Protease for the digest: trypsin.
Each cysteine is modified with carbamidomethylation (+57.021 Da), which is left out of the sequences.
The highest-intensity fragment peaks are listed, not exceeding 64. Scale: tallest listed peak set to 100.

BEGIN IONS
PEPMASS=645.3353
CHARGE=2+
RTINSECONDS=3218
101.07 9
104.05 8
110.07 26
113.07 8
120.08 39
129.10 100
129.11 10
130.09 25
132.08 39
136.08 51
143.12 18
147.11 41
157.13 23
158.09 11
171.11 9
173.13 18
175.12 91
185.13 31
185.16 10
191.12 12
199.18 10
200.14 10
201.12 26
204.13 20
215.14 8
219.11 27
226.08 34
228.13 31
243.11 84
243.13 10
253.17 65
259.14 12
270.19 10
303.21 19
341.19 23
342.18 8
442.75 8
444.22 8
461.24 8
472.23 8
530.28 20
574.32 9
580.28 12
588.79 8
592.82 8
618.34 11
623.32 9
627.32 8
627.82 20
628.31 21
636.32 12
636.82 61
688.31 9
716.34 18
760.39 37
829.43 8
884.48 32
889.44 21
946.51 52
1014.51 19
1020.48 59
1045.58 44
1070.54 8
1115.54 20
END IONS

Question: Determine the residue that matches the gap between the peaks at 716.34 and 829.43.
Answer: The peaks are 113.09 apart, matching leucine or isoleucine (L/I) with residue mass 113.08.

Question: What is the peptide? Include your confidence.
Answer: LRMEDALNATR
Conf.: 0.99
Close rivals: none found

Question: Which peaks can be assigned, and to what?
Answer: 175.12 is y1, 253.17 is b2-NH3, 636.82 is precursor-NH3(2+), 1020.48 is y9, 760.39 is y7, 889.44 is y8, 1115.54 is b10, 530.28 is b4, 1014.51 is b9, 716.34 is b6, 259.14 is y2-NH3, 580.28 is y10-NH3(2+), 636.32 is precursor-H2O(2+), 158.09 is y1-NH3, 270.19 is b2, 129.11 is Imm-R, 574.32 is y5, 829.43 is b7, 472.23 is b8(2+), 588.79 is y10(2+), 461.24 is y4, 104.05 is Imm-M, 444.22 is y4-NH3

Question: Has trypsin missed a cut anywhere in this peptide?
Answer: 1 in total, after R2.

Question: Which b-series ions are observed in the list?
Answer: b2, b4, b6, b7, b8, b9 and b10.

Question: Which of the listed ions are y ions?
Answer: y1, y4, y5, y7, y8, y9 and y10.

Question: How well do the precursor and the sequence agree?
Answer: From the calculated m/z, 645.3352, an error of +0.2 ppm follows.